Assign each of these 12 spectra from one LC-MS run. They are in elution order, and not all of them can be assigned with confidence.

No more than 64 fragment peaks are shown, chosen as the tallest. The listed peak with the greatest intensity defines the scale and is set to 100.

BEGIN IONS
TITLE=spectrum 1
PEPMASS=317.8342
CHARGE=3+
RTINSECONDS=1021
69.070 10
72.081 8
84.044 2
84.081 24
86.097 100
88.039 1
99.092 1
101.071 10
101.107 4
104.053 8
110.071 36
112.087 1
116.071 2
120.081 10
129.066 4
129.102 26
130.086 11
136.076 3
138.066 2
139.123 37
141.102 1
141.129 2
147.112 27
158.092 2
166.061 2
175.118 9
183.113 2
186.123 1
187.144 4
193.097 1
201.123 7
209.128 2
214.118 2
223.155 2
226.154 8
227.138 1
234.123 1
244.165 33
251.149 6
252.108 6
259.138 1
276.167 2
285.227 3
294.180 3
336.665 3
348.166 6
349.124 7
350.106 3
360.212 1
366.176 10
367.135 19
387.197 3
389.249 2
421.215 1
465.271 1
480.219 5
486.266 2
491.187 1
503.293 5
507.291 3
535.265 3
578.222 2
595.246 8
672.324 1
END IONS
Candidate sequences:
  IDLHNDPK [moderate, 75%]
Labelled peaks: 84.081 (imm(K-NH3)); 86.097 (imm(L/I)); 88.039 (imm(D)); 101.107 (imm(K)); 110.071 (imm(H)); 129.102 (y(1)-H2O); 130.086 (y(1)-NH3); 147.112 (y(1)); 201.123 (a(2)); 223.155 (int(LH-CO)); 226.154 (y(2)-H2O); 227.138 (y(2)-NH3); 244.165 (y(2)); 251.149 (int(LH)); 252.108 (int(HN)); 366.176 (int(DLH)); 367.135 (int(HND)); 480.219 (int(DLHN))

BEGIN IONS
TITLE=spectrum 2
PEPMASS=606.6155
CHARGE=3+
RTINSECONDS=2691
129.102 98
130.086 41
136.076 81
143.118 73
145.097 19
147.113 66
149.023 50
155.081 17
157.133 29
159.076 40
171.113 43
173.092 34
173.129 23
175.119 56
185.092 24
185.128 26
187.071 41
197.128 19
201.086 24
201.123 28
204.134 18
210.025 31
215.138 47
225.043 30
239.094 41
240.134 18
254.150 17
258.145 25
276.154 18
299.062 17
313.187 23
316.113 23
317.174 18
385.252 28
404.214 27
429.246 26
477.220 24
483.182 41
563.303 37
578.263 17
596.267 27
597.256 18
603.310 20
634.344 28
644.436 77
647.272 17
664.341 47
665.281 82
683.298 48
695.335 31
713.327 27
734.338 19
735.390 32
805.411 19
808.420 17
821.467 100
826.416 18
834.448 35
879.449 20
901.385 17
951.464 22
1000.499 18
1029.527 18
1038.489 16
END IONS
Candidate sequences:
  HTEDLSPSSETASSIEK [very strong, 99%]
Labelled peaks: 129.102 (y(1)-H2O); 130.086 (y(1)-NH3); 147.113 (y(1)); 258.145 (y(2)-H2O); 276.154 (y(2)); 483.182 (b(4)); 563.303 (y(5)); 596.267 (b(5)); 634.344 (y(6)); 665.281 (b(6)-H2O); 683.298 (b(6)); 735.390 (y(7)); 951.464 (y(9)); 1038.489 (y(10))

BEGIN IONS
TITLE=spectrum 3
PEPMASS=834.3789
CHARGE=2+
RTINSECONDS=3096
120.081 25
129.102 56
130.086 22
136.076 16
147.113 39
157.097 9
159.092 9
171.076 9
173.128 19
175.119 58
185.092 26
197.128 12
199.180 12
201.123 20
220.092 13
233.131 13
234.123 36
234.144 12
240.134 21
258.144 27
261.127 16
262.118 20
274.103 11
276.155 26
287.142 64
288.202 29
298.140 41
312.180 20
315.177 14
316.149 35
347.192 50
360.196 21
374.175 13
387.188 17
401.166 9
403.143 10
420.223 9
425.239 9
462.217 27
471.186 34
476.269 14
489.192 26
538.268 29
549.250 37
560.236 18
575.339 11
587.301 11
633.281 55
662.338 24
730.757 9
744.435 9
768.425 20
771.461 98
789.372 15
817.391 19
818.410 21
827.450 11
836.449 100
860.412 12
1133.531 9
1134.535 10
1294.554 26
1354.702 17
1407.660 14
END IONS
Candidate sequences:
  NFIC(+57.02)C(+57.02)LANHPEHR [strong, 90%]
Labelled peaks: 120.081 (imm(F)); 175.119 (y(1)); 234.123 (a(2)); 262.118 (b(2)); 312.180 (y(2)); 538.268 (y(4)); 789.372 (y(6)); 860.412 (y(7)); 1133.531 (y(9)); 1134.535 (y(9) iso1)

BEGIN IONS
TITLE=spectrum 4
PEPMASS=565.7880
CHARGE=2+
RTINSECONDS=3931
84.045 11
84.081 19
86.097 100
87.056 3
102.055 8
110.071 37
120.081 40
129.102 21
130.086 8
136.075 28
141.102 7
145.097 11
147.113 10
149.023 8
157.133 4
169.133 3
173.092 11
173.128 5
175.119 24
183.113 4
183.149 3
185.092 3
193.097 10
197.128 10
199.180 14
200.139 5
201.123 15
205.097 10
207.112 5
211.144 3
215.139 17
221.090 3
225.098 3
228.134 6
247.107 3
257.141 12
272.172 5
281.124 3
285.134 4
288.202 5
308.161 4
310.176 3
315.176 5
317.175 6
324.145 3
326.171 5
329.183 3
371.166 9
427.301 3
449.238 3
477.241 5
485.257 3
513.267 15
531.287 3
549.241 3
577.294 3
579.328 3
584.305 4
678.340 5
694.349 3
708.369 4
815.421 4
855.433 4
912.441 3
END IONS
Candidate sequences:
  FGAFEEFKR [strong, 90%]
Labelled peaks: 84.045 (imm(E-H2O)); 84.081 (imm(K-NH3)); 102.055 (imm(E)); 120.081 (imm(F)); 175.119 (y(1)); 205.097 (b(2)); 579.328 (y(4)); 708.369 (y(5)); 855.433 (y(6))

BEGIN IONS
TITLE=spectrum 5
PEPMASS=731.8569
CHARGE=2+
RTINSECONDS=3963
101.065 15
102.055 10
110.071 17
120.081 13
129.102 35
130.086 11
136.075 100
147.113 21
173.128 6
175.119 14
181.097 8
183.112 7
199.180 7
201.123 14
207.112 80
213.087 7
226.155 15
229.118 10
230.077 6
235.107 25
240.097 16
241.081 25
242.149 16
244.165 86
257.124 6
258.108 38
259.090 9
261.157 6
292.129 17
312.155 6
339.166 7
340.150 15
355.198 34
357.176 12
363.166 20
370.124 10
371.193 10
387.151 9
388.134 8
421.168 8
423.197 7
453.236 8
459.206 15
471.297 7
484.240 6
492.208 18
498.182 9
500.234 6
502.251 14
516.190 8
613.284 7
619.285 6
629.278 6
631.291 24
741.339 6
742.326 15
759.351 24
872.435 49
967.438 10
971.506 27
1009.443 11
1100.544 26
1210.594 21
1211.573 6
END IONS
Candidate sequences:
  AYQEVLQEEEPK [very strong, 99%]
Labelled peaks: 102.055 (imm(E)); 129.102 (y(1)-H2O); 130.086 (y(1)-NH3); 136.075 (imm(Y)); 147.113 (y(1)); 201.123 (int(EV-CO)); 207.112 (a(2)); 226.155 (y(2)-H2O); 229.118 (int(EV)); 235.107 (b(2)); 240.097 (int(QE-H2O)); 241.081 (int(EE-H2O)); 242.149 (int(LQ)); 244.165 (y(2)); 258.108 (int(QE)); 259.090 (int(EE)); 292.129 (int(YQ)); 339.166 (int(QEV-H2O)); 355.198 (y(3)-H2O); 357.176 (int(QEV)); 363.166 (b(3)); 370.124 (int(EEE-H2O)); 371.193 (int(LQE)); 387.151 (int(QEE)); 388.134 (int(EEE)); 421.168 (int(YQE)); 484.240 (y(4)-H2O); 492.208 (b(4)); 500.234 (int(LQEE)); 502.251 (y(4)); 516.190 (int(QEEE)); 613.284 (y(5)-H2O); 631.291 (y(5)); 741.339 (y(6)-H2O); 742.326 (y(6)-NH3); 759.351 (y(6)); 872.435 (y(7)); 971.506 (y(8)); 1100.544 (y(9)); 1210.594 (y(10)-H2O); 1211.573 (y(10)-NH3)

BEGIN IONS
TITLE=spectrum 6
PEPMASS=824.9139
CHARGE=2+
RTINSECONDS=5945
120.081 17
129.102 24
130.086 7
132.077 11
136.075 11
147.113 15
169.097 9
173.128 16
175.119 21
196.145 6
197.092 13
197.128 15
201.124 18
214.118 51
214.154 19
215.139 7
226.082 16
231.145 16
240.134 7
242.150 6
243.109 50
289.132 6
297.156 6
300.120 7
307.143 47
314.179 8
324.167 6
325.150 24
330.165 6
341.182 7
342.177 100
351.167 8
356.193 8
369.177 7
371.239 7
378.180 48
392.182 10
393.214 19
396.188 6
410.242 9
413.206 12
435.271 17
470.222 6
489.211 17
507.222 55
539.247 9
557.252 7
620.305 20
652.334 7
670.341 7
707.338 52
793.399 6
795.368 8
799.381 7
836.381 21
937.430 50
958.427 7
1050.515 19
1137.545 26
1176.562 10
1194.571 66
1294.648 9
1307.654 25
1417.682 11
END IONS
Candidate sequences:
  VNQIGSLTESIEAC(+57.02)K [very strong, 99%]
Labelled peaks: 129.102 (y(1)-H2O); 130.086 (y(1)-NH3); 147.113 (y(1)); 173.128 (int(SL-CO)); 197.092 (b(2)-NH3); 197.128 (int(LT-H2O)); 201.124 (int(SL)); 214.118 (b(2)); 214.154 (int(QI-CO)); 215.139 (int(LT)); 242.150 (int(QI)); 243.109 (int(NQ)); 289.132 (y(2)-H2O); 307.143 (y(2)); 314.179 (a(3)); 324.167 (b(3)-H2O); 325.150 (b(3)-NH3); 330.165 (int(ESI)); 342.177 (b(3)); 356.193 (int(NQI)); 378.180 (y(3)); 489.211 (y(4)-H2O); 507.222 (y(4)); 620.305 (y(5)); 707.338 (y(6)); 836.381 (y(7)); 937.430 (y(8)); 1050.515 (y(9)); 1137.545 (y(10)); 1176.562 (y(11)-H2O); 1194.571 (y(11)); 1307.654 (y(12))

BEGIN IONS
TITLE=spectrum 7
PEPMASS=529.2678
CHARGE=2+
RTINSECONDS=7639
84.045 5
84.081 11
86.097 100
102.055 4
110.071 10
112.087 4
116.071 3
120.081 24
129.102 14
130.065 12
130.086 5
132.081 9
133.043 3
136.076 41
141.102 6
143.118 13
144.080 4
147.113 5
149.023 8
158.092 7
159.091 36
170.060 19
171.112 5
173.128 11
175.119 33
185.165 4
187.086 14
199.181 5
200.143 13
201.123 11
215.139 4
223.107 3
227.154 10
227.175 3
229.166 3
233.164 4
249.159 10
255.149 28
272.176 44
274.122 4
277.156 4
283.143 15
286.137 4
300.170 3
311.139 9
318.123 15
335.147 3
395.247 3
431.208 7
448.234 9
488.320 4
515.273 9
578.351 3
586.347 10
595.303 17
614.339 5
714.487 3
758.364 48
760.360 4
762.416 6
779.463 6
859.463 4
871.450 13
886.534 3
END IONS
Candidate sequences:
  WIYFLC(+57.02)R [very strong, 99%]
Labelled peaks: 86.097 (imm(L/I)); 112.087 (imm(R-NH3)); 120.081 (imm(F)); 133.043 (imm(C(cam))); 136.076 (imm(Y)); 158.092 (y(1)-NH3); 159.091 (imm(W)); 175.119 (y(1)); 249.159 (int(IY-CO)); 272.176 (a(2)); 274.122 (int(LC(+57.02))); 277.156 (int(IY)); 283.143 (int(YF-CO)); 300.170 (b(2)); 311.139 (int(YF)); 318.123 (y(2)-NH3); 335.147 (y(2)); 431.208 (y(3)-NH3); 448.234 (y(3)); 595.303 (y(4)); 758.364 (y(5)); 871.450 (y(6))

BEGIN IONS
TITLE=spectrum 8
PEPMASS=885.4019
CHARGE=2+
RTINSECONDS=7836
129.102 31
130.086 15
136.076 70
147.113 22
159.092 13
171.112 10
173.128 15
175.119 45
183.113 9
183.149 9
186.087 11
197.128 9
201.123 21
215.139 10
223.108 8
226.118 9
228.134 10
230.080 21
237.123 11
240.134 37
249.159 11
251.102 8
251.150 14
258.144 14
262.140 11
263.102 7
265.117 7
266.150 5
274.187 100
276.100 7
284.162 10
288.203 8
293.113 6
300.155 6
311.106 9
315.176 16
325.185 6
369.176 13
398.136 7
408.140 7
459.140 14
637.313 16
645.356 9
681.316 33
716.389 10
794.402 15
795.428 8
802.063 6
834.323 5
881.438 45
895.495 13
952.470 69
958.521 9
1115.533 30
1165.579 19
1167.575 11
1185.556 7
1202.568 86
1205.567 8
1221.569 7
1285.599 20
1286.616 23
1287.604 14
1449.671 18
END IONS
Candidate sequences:
  GSLYM(+15.99)SYASIYEDVR [very strong, 99%]
Labelled peaks: 136.076 (imm(Y)); 173.128 (int(SL-CO)); 175.119 (y(1)); 183.113 (int(SL-H2O)); 201.123 (int(SL)); 223.108 (int(SY-CO)); 240.134 (b(3)-H2O); 251.102 (int(SY)); 258.144 (b(3)); 265.117 (int(YE-CO)); 274.187 (y(2)); 293.113 (int(YE)); 311.106 (int(YM(+15.99))); 398.136 (int(YM(+15.99)S)); 408.140 (int(YED)); 681.316 (y(5)); 794.402 (y(6)); 881.438 (y(7)); 952.470 (y(8)); 1115.533 (y(9)); 1202.568 (y(10)); 1285.599 (y(11)-CH4SO)

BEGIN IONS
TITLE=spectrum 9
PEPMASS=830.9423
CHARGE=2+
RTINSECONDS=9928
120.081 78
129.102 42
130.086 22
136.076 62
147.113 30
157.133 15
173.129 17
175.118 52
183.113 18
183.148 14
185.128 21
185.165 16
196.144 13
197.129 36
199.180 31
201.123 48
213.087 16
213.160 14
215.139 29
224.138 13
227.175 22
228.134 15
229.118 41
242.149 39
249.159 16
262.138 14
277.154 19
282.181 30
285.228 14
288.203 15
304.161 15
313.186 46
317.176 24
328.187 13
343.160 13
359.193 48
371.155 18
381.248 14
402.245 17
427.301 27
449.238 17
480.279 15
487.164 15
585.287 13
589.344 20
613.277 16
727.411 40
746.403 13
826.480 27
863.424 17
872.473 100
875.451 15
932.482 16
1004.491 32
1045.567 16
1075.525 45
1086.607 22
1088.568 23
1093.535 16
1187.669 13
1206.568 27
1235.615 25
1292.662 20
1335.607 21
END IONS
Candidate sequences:
  QLAIAAMVANFTAPDK [very strong, 99%]
Labelled peaks: 120.081 (imm(F)); 129.102 (y(1)-H2O); 130.086 (y(1)-NH3); 147.113 (y(1)); 224.138 (b(2)-H2O); 242.149 (b(2)); 262.138 (y(2)); 313.186 (b(3)); 359.193 (y(3)); 480.279 (b(5)-NH3); 863.424 (y(8)); 1075.525 (y(10)-H2O); 1093.535 (y(10)); 1235.615 (y(12))
Likely co-fragmented peptide: EIQGFFDVPIDNLR (2+), giving 175.118 (y(1)); 288.203 (y(2)); 402.245 (y(3)); 727.411 (y(6)); 826.480 (y(7)); 1088.568 (y(9)); 1292.662 (y(11))

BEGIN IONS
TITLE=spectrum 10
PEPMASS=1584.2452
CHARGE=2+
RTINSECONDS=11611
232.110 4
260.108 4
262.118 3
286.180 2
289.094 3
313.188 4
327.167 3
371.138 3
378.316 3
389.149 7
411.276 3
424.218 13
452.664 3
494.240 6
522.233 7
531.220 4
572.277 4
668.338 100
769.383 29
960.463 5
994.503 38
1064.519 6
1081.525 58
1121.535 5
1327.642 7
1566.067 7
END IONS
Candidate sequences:
  IAQC(+57.02)VEAGSFWINSYNFVSPQTPFGGYK [strong, 90%]
Labelled peaks: 262.118 (int(NF)); 289.094 (int(QC(+57.02))); 313.188 (b(3)); 327.167 (int(PQT)); 371.138 (int(C(+57.02)VE-H2O)); 389.149 (int(C(+57.02)VE)); 424.218 (y(4)); 522.233 (int(PFGGY)); 572.277 (b(5)); 668.338 (y(6)); 769.383 (y(7)); 994.503 (y(9)); 1064.519 (y(10)-NH3); 1081.525 (y(10)); 1327.642 (y(12))

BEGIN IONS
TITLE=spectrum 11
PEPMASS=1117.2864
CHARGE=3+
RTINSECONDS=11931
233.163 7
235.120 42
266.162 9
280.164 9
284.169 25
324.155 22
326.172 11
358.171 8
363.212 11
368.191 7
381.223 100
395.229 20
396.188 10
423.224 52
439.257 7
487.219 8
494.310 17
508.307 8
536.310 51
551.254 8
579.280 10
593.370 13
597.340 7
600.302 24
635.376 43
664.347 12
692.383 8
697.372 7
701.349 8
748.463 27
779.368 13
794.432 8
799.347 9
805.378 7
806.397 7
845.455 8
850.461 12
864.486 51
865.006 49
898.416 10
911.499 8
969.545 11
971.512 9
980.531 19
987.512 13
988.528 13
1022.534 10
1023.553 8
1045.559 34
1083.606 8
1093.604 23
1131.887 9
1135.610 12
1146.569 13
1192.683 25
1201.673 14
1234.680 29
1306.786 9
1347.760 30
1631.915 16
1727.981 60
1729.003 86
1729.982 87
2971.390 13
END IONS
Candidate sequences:
  GQLNPSITVIGSNVEIPPEVIVLNC(+57.02)IVLPHK [strong, 90%]
Labelled peaks: 284.169 (y(2)); 324.155 (int(PPE)); 326.172 (int(PEV)); 358.171 (int(GSNV)); 363.212 (y(3)-H2O); 381.223 (y(3)); 396.188 (b(4)-NH3); 423.224 (int(PPEV)); 494.310 (y(4)); 579.280 (b(6)-H2O); 593.370 (y(5)); 635.376 (int(PPEVIV)); 692.383 (b(7)-H2O); 864.486 (y(15)^2); 980.531 (y(8)); 1083.606 (y(19)-NH3^2); 1093.604 (y(9)); 1135.610 (y(20)^2); 1192.683 (y(10)); 1727.981 (y(15))

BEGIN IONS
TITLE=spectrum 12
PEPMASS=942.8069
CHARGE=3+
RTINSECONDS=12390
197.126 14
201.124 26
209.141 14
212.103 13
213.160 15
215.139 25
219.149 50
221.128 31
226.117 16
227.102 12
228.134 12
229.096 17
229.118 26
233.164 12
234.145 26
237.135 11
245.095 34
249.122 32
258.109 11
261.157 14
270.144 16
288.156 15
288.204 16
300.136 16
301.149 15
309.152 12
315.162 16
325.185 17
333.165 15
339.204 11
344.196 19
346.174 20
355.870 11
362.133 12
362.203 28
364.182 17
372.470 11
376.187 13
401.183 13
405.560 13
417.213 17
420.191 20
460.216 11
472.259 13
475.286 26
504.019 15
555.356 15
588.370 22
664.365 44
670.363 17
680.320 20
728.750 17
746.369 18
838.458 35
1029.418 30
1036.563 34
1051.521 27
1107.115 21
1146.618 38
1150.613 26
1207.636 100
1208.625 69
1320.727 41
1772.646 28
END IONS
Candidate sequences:
  HVNM(+15.99)IC(+57.02)GGSGITPM(+15.99)FQLLSYILQSK [strong, 90%]
Labelled peaks: 209.141 (a(2)); 234.145 (y(2)); 237.135 (b(2)); 333.165 (b(3)-H2O); 344.196 (y(3)-H2O); 362.203 (y(3)); 475.286 (y(4)); 588.370 (y(5)); 838.458 (y(7)); 1029.418 (b(10))
Likely co-fragmented peptide: MSVTFIGNSTAIQELFK (2+), giving 664.365 (y(5)); 1036.563 (y(9)); 1150.613 (y(10)); 1207.636 (y(11))

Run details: The sample comes from Schistosoma mansoni. Sample conditions: material: male head; time: adult, 45 days after mouse infection; sex: male. Peptides were generated by digestion with trypsin.